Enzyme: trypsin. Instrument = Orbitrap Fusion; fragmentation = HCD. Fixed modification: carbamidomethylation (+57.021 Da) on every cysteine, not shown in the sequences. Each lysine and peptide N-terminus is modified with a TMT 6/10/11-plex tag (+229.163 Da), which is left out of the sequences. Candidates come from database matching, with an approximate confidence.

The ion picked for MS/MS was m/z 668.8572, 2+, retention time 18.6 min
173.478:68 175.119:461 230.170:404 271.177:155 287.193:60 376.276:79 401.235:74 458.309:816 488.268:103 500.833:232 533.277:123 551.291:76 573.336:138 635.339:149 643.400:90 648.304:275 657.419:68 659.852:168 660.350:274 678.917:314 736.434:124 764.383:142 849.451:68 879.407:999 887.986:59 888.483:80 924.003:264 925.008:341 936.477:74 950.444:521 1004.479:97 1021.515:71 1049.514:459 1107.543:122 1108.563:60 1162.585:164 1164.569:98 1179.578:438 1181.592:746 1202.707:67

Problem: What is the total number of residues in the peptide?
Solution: 10 residues long.

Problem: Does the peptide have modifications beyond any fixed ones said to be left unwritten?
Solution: No.

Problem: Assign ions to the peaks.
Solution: 175.119 y1, 230.170 intact tag, 271.177 y2-NH3, 287.193 b1, 401.235 b2, 458.309 y4, 488.268 b3, 573.336 y5, 635.339 b4, 659.852 parent-H2O²⁺, 660.350 parent-NH3²⁺, 764.383 b5, 849.451 y7, 879.407 b6, 936.477 y8, 950.444 b7, 1021.515 a8, 1049.514 b8, 1162.585 b9

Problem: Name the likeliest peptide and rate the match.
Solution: GNSFEDAVIR
Est. probability: 99%

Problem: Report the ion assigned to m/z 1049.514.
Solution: The ion b8 accounts for m/z 1049.514: the first 8 residues (GNSFEDAV), charge 1+.